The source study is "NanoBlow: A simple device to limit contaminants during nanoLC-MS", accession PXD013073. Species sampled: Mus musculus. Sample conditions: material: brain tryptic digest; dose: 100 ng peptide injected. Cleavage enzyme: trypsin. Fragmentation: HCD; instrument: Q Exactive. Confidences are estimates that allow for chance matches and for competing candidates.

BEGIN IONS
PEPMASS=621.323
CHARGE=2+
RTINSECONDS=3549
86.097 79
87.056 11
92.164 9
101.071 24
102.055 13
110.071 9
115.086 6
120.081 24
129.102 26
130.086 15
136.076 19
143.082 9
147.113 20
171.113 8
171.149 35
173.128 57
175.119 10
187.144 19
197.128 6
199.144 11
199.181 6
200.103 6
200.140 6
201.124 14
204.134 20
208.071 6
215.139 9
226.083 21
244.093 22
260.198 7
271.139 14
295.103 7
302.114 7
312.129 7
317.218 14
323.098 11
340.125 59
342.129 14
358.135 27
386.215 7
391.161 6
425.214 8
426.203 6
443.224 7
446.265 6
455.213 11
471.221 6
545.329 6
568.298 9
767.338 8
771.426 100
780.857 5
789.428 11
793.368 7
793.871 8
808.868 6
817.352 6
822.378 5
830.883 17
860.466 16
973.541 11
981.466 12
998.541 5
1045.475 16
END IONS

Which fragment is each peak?
147.113 y1+ +K; 204.134 y2+ +G; 317.218 y3+ +L; 545.329 y5+ +DI; 771.426 y7+ +PE; 386.215 y7++; 244.093 b2+ +EN; 358.135 b3+ +N; 471.221 b4+ +L; 129.102 y1-H2O+; 130.086 y1-NH3+; 226.083 b2-H2O+; 340.125 b3-H2O+; 102.055 a1+; 443.224 a4+; 171.113 int. LG; 342.129 int. PED; 455.213 int. LPED; 568.298 int. PEDIL; 86.097 imm. L/I; 87.056 imm. N

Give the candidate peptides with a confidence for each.
ENNLPEDILGK [0.99]

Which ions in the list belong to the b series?
b2, b3 and b4.

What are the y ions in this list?
y1, y2, y3, y5 and y7.

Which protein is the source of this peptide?
Disks large-associated protein 1 (Dlgap1, Q9D415), residues 835 to 845.

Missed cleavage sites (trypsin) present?
No.